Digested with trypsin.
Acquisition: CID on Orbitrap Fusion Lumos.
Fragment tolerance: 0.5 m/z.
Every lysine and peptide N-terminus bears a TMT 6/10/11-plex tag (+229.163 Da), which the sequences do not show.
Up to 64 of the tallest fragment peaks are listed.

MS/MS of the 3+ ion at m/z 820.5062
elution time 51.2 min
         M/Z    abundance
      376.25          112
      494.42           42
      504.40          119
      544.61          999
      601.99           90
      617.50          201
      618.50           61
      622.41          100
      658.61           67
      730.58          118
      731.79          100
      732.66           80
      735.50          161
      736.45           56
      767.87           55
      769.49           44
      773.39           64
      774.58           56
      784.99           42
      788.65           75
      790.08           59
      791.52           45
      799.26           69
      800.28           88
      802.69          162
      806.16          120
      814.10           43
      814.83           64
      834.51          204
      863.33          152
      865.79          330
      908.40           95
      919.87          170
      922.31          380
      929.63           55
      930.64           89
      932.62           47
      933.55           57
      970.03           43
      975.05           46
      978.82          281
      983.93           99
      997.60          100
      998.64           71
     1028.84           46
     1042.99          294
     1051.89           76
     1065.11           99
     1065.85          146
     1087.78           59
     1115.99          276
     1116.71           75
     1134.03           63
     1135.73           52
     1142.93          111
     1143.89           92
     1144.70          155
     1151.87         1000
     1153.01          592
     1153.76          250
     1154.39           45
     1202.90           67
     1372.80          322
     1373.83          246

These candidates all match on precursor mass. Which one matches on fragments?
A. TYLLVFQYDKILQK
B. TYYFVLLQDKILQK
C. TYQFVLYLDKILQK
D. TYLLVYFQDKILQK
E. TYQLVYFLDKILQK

The answer is E, TYQLVYFLDKILQK. Matched ions (b and y): 16 for A, 16 for B, 21 for C, 16 for D and 25 for E.

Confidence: very high, 99%
Assigned peaks: 376.25 y(1); 494.42 b(2); 504.40 y(2); 544.61 y(5)²⁺; 601.99 y(6)²⁺; 617.50 y(3); 618.50 y(3) 13C; 622.41 b(3); 658.61 y(7)²⁺; 730.58 y(4); 735.50 b(4); 736.45 b(4) 13C; 834.51 b(5); 863.33 y(10)²⁺; 865.79 b(10)²⁺; 919.87 y(11)²⁺; 922.31 b(11)²⁺; 978.82 b(12)²⁺; 983.93 y(12)²⁺; 997.60 b(6); 998.64 b(6) 13C; 1042.99 b(13)²⁺; 1065.11 y(13)²⁺; 1087.78 y(5); 1144.70 b(7); 1202.90 y(6); 1372.80 b(9); 1373.83 b(9) 13C